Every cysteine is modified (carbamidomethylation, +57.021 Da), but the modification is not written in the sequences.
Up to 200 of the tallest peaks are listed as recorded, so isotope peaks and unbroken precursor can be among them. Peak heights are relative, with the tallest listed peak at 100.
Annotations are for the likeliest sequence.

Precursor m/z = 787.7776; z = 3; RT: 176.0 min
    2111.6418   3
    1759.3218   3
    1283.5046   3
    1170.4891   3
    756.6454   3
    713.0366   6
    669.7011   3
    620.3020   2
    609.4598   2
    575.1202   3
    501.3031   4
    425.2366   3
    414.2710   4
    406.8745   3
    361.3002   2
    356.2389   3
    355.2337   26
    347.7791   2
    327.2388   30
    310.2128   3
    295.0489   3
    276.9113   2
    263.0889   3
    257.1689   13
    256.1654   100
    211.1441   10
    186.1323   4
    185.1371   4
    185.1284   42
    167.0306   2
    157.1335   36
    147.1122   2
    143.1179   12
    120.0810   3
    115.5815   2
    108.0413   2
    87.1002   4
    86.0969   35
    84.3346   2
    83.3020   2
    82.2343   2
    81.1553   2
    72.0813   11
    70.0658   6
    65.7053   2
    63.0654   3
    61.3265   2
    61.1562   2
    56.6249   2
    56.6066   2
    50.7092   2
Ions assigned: y1+ +K (147.1122), y4+ +PLG (414.2710), y5+ +S (501.3031), b2+ +AI (185.1284), b3+ +A (256.1654), b4+ +V (355.2337), a2+ (157.1335), a4+ (327.2388), int PL (211.1441), int VPL (310.2128), int PLVD (425.2366), P immonium (70.0658), V immonium (72.0813), L/I immonium (86.0969), F immonium (120.0810), L/I immonium 13C (87.1002), b2+ 13C (186.1323), b3+ 13C (257.1689), b4+ 13C (356.2389)
Shortlist:
  AIAVPLVDAFALSDHILNSPLGK (0.90)
Elemental formula: C109H177N27O31
Calculated monoisotopic mass: 2360.3104 Da
Mass error: +0.2 ppm
Share of listed intensity explained: 79%
Bonds covered: 6 of 22
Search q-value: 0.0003
Protein: Acyl-coenzyme A oxidase (CNAG_07747, J9VTQ0)
Protein positions: 612-634
Taxon: Cryptococcus neoformans
Neutral mass: 2360.311 Da
Order taken from the database: A1-I2, P5-N18, P20-G22

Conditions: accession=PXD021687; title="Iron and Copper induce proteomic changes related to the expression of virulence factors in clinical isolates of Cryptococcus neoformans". The sample under study is from Cryptococcus neoformans VNI. Recorded for this sample: strain: clinical isolate 2807 (VNI); material: cytoplasmic protein extract of yeast cells; medium: minimal medium. Proteolysis was carried out with trypsin. These spectra were measured on Q Exactive HF.